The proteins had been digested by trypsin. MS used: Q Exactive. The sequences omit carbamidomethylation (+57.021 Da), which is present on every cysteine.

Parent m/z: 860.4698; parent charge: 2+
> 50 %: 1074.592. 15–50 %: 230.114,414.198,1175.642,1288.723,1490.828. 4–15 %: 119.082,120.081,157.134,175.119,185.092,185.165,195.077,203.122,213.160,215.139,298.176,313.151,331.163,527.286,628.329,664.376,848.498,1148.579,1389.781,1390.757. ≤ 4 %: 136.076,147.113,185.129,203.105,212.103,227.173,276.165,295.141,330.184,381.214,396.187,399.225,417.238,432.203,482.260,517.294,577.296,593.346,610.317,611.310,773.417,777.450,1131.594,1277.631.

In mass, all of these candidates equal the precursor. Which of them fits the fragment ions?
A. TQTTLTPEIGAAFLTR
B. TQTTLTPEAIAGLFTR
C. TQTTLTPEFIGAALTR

The answer is B. b and y ions matched to peaks: 11 for A, 14 for B and 11 for C.

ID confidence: very high
Peak labels: 175.12 -> y(1), 276.17 -> y(2), 593.35 -> y(5), 664.38 -> y(6), 777.45 -> y(7), 848.50 -> y(8), 1074.59 -> y(10), 1175.64 -> y(11), 1288.72 -> y(12), 1389.78 -> y(13), 1490.83 -> y(14), 230.11 -> b(2), 331.16 -> b(3), 432.20 -> b(4), 212.10 -> b(2)-H2O, 313.15 -> b(3)-H2O, 414.20 -> b(4)-H2O, 527.29 -> b(5)-H2O, 628.33 -> b(6)-H2O, 157.13 -> internal AI-CO, 185.09 -> internal TT-H2O, 185.13 -> internal AI, 203.11 -> internal TT, 215.14 -> internal TL, 482.26 -> internal PEAIA, 120.08 -> Imm-F